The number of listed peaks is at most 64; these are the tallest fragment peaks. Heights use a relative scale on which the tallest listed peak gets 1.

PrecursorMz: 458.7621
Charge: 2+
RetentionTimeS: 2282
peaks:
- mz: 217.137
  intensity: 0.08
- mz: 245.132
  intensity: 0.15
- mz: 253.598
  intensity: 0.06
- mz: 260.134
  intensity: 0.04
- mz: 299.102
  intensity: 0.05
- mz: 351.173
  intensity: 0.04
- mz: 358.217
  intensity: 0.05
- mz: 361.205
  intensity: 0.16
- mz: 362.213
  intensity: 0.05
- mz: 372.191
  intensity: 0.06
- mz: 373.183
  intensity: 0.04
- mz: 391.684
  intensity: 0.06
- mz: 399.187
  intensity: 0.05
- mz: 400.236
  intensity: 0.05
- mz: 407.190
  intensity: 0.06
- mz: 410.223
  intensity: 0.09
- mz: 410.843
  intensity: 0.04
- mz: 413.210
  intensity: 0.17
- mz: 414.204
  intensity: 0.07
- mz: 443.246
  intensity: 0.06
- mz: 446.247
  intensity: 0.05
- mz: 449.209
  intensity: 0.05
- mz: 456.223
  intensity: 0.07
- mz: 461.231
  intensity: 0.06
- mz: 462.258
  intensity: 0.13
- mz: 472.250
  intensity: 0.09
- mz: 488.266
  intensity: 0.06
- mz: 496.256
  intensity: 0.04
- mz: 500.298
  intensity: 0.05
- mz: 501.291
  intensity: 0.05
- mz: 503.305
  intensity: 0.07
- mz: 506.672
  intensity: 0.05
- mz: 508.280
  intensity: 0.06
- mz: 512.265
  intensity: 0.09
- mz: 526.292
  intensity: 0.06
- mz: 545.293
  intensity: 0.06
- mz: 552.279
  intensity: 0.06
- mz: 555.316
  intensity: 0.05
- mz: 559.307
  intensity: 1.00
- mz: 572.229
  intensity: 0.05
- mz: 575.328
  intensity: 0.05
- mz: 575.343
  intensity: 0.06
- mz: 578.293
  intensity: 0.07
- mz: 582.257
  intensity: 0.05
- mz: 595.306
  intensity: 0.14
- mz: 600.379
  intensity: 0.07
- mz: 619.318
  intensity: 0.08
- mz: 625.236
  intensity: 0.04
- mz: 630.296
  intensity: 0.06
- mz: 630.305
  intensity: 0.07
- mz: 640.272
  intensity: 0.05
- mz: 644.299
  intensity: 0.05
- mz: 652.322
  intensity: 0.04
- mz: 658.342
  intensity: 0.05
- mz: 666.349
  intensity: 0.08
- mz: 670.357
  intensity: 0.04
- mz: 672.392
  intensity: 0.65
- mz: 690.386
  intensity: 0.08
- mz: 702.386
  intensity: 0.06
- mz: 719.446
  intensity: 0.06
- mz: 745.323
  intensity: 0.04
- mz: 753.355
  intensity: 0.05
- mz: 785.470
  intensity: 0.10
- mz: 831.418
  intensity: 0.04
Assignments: 559.31 = y5, 672.39 = y6, 361.21 = y3, 245.13 = b2, 462.26 = y4, 785.47 = y7, 217.14 = a2, 358.22 = b3
Match: MLIPTVDK
Estimated confidence: confident
Modified residues: none
Chemical formula: C41H73N9O12S
Error: -0.3 ppm
Share of listed intensity explained: 41%
Cleavages seen: 5 of 7
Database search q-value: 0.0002
Precursor neutral mass: 915.510 Da

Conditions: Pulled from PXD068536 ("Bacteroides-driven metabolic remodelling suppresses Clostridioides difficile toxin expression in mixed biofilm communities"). Organism(s): Phocaeicola dorei CL02T00C15. Biofilms in SAB+ medium under anaerobic conditions; tryptic digestion; label-free nanoLC (C18 PepSep) coupled to timsTOF Pro in DDA-PASEF mode. The digestion used trypsin. Instrument used: timsTOF Pro.